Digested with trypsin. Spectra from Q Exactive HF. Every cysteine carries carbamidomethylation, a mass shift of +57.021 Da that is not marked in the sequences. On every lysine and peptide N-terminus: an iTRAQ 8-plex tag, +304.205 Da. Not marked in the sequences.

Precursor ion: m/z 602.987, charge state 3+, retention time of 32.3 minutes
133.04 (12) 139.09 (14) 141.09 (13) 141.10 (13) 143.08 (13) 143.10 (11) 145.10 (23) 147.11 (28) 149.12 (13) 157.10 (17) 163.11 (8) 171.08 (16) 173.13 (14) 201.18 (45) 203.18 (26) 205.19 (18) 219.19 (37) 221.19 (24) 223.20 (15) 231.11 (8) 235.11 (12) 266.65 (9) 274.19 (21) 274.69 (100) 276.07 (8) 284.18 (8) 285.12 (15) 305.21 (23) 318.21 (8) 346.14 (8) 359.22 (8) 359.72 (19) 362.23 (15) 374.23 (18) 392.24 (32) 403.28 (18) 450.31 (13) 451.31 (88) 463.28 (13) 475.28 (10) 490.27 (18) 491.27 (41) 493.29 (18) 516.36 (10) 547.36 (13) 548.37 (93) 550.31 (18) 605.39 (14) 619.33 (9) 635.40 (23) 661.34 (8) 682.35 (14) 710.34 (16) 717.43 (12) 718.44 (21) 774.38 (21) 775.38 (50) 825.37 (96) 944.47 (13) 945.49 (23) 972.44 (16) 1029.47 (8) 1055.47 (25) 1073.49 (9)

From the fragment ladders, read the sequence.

The 3+ precursor ion, m/z 602.987, has neutral mass 1805.939 Da.

y series, C-terminal residue first, counted from water plus a proton (19.018):
y1 451.31: +432.29 = K(+304.21)
y2 548.37: +97.06 = P
y3 635.40: +87.03 = S
Remainder from the last y ion to MH+: 1171.55 = unidentified residues

The b-ion series, read from the N-terminus, with a start of 1.007 (one proton):
b1 392.24: +391.23 = S with the terminal +304.21
b2 493.29: +101.05 = T
b3 550.31: +57.02 = G
b4 710.34: +160.03 = C(+57.02)
b5 825.37: +115.03 = D
b6 972.44: +147.07 = F
b7 1073.49: +101.05 = T

The complement of y 635.40 lies 99.06 from b 1073.49: V

Result: STGCDFTVSPK, 1805.944 Da (calculated).

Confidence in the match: 99%
Matched peaks:
| m/z | ion |
|---|---|
| 133.04 | immonium C(cam) |
| 274.69 | y2^2 |
| 276.07 | int(CD) |
| 305.21 | whole tag |
| 318.21 | y3^2 |
| 359.22 | y4-17^2 |
| 392.24 | b1 |
| 451.31 | y1 |
| 475.28 | b2-18 |
| 493.29 | b2 |
| 548.37 | y2 |
| 550.31 | b3 |
| 635.40 | y3 |
| 682.35 | a4 |
| 710.34 | b4 |
| 717.43 | y4-17 |
| 825.37 | b5 |
| 972.44 | b6 |
| 1055.47 | b7-18 |
| 1073.49 | b7 |